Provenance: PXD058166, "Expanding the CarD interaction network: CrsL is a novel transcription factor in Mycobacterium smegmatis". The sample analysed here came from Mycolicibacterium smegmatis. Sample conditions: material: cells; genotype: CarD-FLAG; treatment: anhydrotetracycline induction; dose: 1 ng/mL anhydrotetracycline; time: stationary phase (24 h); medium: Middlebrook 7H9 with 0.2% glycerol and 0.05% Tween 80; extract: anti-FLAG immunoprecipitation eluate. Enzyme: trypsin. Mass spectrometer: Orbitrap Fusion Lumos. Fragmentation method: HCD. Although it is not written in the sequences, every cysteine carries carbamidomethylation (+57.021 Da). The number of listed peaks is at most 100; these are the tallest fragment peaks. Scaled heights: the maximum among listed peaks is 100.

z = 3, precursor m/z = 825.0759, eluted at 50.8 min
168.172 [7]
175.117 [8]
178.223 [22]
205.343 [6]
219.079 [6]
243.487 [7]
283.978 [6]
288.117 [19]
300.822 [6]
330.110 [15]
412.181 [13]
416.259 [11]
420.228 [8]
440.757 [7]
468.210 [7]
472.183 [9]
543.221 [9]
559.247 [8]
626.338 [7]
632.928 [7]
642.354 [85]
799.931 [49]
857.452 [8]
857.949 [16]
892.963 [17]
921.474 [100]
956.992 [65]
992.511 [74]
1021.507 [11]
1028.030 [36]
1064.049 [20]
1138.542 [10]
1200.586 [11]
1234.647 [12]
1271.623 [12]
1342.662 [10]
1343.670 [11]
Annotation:
175.117,y1
416.259,y4
642.354,y6
626.338,y12²⁺
799.931,y15²⁺
857.452,y16²⁺
892.963,y17²⁺
921.474,y18²⁺
956.992,y19²⁺
992.511,y20²⁺
1028.030,y21²⁺
219.079,b2
1234.647,y12-NH3
330.110,b3-H2O
472.183,b5-H2O
543.221,b6-H2O
288.117,internal-SEA
857.949,y16²⁺+i
Candidates:
1. MSEAAAAGADSLFPAGLRDPEGLAR [99%]
Formula: C105H169N31O36S | Calculated monoisotopic mass: 2472.2067 Da | From protein: Transferase (MSMEG_0422, A0QPJ7) | Protein's organism: Mycolicibacterium smegmatis | Precursor neutral mass: 2472.206 Da | Order not shown by the fragments: M1-S2, E3-A4, S11-F13, P14-D19, P20-E21, G22-A24